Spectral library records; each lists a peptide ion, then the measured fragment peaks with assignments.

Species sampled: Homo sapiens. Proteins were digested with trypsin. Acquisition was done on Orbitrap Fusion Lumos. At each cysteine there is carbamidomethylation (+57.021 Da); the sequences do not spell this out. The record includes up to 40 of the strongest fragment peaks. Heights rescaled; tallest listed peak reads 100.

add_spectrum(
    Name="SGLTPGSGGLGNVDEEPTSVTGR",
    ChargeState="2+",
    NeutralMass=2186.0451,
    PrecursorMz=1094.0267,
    data=[(159.091, 9), (175.116, 11, "y1"), (191.448, 12), (195.439, 11), (204.086, 20), (256.584, 13), (258.144, 23, "b3"), (333.186, 31, "y3"), (341.181, 15, "b4-18"), (359.191, 27, "b4"), (373.773, 17), (469.243, 14), (535.288, 22), (640.302, 16), (717.385, 70, "y7"), (747.370, 22), (846.420, 16, "y8"), (854.398, 15), (906.413, 14, "y19-17^2+"), (914.932, 100, "y19^2+"), (965.464, 23, "y20^2+"), (975.471, 35, "y9"), (1063.935, 15), (1077.488, 15), (1085.513, 23, "prec-17^2+"), (1090.500, 51, "y10"), (1189.564, 27, "y11"), (1190.539, 15), (1303.625, 17, "y12"), (1327.837, 13), (1360.622, 53, "y13"), (1407.822, 14), (1587.787, 18), (1588.776, 19), (1731.820, 19, "y18"), (1828.860, 57, "y19")]
)
Estimated confidence: 99%

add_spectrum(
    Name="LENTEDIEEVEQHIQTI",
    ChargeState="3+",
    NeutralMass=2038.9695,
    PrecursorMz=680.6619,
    data=[(175.118, 18), (187.143, 31), (215.139, 82, "a2"), (216.098, 16, "internal-NT"), (233.149, 100, "y2"), (243.134, 68, "b2"), (254.150, 63), (302.098, 17), (339.240, 19), (357.176, 21, "b3"), (367.234, 35), (379.209, 19, "internal-QHI"), (395.168, 26, "internal-EQH"), (460.166, 33, "internal-NTED"), (490.238, 18), (587.270, 18, "b5"), (611.348, 16, "y5"), (633.322, 28), (636.314, 21), (653.289, 22), (684.287, 31, "b6-18"), (685.272, 20, "b6-17"), (702.295, 58, "b6"), (735.382, 17), (736.364, 19), (746.401, 30), (752.348, 27), (798.354, 26, "b7-17"), (815.372, 19, "b7"), (847.447, 67), (865.407, 19), (868.453, 30, "y7"), (880.417, 66), (927.403, 17, "b8-17"), (960.535, 43), (967.516, 27, "y8"), (993.493, 69), (1073.459, 17, "b9"), (1106.577, 51), (1262.672, 22)]
)
Estimated confidence: 99%